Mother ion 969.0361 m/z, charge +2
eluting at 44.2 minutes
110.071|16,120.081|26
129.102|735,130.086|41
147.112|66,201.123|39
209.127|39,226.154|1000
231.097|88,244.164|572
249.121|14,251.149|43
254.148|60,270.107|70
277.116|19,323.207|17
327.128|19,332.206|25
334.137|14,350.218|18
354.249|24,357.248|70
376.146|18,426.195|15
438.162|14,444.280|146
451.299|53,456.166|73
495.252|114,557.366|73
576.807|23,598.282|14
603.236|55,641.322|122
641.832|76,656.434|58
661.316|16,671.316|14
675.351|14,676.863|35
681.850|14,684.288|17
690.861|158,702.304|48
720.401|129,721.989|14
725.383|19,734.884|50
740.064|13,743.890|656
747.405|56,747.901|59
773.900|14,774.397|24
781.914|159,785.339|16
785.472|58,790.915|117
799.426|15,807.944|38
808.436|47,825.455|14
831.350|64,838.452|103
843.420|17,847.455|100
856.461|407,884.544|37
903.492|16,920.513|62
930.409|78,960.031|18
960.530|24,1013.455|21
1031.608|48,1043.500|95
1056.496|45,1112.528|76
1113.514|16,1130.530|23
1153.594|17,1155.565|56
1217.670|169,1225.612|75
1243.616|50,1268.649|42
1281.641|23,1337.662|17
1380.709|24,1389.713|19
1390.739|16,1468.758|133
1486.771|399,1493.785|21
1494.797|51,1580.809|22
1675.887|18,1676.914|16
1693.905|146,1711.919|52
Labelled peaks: 147.112 -> y1 +K; 244.164 -> y2 +P; 357.248 -> y3 +L; 444.280 -> y4 +S; 557.366 -> y5 +I; 656.434 -> y6 +V; 785.472 -> y7 +E; 884.544 -> y8 +V; 1031.608 -> y9 +F; 1217.670 -> y11 +GE; 1389.713 -> y13 +GD; 1486.771 -> y14 +P; 743.890 -> y14²⁺; 807.944 -> y15²⁺ +K; 1711.919 -> y16 +P; 856.461 -> y16²⁺; 920.513 -> y17²⁺ +K; 226.154 -> b2 +PK; 323.207 -> b3 +P; 451.299 -> b4 +K; 720.401 -> b7 +PGD; 576.807 -> b11²⁺; 1281.641 -> b12 +E; 641.322 -> b12²⁺; 1380.709 -> b13 +V; 690.861 -> b13²⁺; 1493.785 -> b14 +I; 747.405 -> b14²⁺; 1580.809 -> b15 +S; 790.915 -> b15²⁺; 1693.905 -> b16 +L; 847.455 -> b16²⁺; 129.102 -> y1-H2O; 130.086 -> y1-NH3; 1468.758 -> y14-H2O; 734.884 -> y14-H2O²⁺; 799.426 -> y15-NH3²⁺; 209.127 -> b2-NH3; 681.850 -> b13-H2O²⁺; 781.914 -> b15-H2O²⁺; 1675.887 -> b16-H2O; 838.452 -> b16-H2O²⁺; 960.031 -> p-H2O²⁺; 960.530 -> p-NH3²⁺; 201.123 -> int IS; 249.121 -> int EF-CO; 270.107 -> int PGD; 277.116 -> int EF; 327.128 -> int PGDG; 334.137 -> int GEF; 354.249 -> int KPK; 495.252 -> int PKPGD; 603.236 -> int PGDGEF; 120.081 -> immonium F; 747.901 -> b14²⁺ 13C
Leading candidate: PKPKPGDGEFVEVISLPK
How sure: high
Alternatives: -
Modifications: none | Calculated monoisotopic mass: 1936.0670 Da | Precursor mass error: -4.8 ppm | From protein: ADP-sugar pyrophosphatase (NUDT5, Q9UKK9) | Precursor neutral mass: 1936.058 Da

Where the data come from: The biological source of the sample is Homo sapiens. Proteins were subjected to digestion with trypsin. Acquired with HCD fragmentation.